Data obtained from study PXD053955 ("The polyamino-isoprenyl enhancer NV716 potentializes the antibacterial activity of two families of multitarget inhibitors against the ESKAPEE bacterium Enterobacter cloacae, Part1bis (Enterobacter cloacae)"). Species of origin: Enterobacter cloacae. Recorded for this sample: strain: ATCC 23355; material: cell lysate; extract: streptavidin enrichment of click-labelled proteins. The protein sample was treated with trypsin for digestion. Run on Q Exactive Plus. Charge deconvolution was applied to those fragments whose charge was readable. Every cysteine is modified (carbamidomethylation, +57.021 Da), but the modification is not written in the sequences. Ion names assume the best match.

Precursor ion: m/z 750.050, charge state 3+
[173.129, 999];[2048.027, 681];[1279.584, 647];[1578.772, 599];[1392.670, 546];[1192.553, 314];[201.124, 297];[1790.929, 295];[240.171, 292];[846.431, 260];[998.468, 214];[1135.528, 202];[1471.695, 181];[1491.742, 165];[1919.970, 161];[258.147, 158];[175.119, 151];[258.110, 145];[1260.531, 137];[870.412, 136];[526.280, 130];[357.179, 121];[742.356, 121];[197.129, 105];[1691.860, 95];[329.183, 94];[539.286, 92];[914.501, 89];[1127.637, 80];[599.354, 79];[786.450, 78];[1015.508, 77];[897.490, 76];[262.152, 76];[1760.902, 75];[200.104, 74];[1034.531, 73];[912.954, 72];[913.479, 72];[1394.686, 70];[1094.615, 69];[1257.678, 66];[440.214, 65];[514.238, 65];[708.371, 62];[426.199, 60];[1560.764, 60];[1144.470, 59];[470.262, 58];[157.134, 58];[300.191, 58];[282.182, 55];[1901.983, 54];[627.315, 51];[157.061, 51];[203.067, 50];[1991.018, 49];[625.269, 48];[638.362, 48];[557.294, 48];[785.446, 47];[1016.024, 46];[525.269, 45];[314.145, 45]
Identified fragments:
a2: 173.129
y19: 2048.027
y11: 1279.584
y14: 1578.772
y12: 1392.670
y10: 1192.553
b2: 201.124
y16: 1790.929
y15++: 846.431
y8: 998.468
y9: 1135.528
y13: 1491.742
y17: 1919.970
b3: 258.147
y1: 175.119
int(GAE): 258.110
y7: 870.412
y4: 526.280
int(VGAE): 357.179
y6: 742.356
y15: 1691.860
b4: 329.183
b6-H2O: 539.286
y19-H2O++: 1015.508
b5-H2O: 440.214
y14-H2O: 1560.764
int(VLS): 300.191
int(VLS-H2O): 282.182
y18: 1991.018
b6: 557.294
Best hit: TVGAEVLSVLSGHQQSEGFFR
Confidence: 0.99
PTMs: none
Formula: C99H154N28O32
Matched intensity: 73%
Bonds covered: 16 of 20
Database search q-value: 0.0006
Source protein: EAL domain-containing protein (HWQ14_21860, A0A7H8UJS8)
Position in protein: 24-44
Taxon: Enterobacter cloacae
Precursor neutral mass: 2247.128 Da
Order not fixed by the main ion series: T1-V2, S16-E17, G18-F20